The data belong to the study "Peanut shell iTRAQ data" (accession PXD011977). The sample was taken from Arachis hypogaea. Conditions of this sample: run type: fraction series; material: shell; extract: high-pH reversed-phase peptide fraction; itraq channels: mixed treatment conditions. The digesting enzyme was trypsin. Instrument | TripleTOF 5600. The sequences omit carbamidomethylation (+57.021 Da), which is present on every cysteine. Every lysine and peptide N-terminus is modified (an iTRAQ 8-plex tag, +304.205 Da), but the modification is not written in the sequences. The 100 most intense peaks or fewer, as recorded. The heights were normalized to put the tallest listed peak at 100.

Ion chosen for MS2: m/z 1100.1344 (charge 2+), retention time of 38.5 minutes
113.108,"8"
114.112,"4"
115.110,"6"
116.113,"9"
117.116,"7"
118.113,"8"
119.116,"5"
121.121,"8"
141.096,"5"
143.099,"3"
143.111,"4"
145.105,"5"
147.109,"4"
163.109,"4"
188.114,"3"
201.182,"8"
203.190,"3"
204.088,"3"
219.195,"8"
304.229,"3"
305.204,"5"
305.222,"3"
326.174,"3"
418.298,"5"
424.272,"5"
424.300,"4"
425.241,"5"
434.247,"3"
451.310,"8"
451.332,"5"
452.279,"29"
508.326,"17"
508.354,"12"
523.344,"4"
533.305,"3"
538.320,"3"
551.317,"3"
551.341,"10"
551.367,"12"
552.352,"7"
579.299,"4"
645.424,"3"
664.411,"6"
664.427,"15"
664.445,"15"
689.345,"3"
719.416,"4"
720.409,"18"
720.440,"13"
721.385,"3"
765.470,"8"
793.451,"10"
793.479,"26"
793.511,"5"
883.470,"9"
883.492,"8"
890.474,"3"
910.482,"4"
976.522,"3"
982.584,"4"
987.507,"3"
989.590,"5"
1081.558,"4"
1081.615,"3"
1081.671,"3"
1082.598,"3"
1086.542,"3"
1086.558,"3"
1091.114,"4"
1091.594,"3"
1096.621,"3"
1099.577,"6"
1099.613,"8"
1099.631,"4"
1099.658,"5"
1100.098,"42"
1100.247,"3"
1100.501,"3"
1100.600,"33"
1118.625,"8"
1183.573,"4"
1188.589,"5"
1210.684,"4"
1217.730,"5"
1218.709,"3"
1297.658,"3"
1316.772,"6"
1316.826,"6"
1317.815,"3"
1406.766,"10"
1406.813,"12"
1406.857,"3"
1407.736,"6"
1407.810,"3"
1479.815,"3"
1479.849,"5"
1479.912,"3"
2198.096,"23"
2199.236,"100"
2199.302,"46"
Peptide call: FVIEPVEVVYPDGK 0.99
Modified residues: only the fixed ones; Theoretical neutral mass: 2198.2448 Da; Explained intensity: 40%; Backbone bonds with an ion: 10 of 13; Observed mass: 2198.254 Da; Residues the ladder does not order: P5-V6, P11-G13
What each peak is: 451.310 -> y1+; 720.409 -> y4+; 883.492 -> y5+; 1081.615 -> y7+; 1210.684 -> y8+; 1406.766 -> y10+; 452.279 -> b1+; 551.341 -> b2+; 664.427 -> b3+; 793.479 -> b4+; 989.590 -> b6+; 1118.625 -> b7+; 1217.730 -> b8+; 1316.772 -> b9+; 1479.849 -> b10+; 523.344 -> a2+; 1091.114 -> precursor-H2O++; 1091.594 -> precursor-NH3++; 2199.236 -> precursor+; 425.241 -> internal PVEV; 113.108 -> reporter; 114.112 -> reporter; 115.110 -> reporter; 116.113 -> reporter; 117.116 -> reporter; 118.113 -> reporter; 119.116 -> reporter; 121.121 -> reporter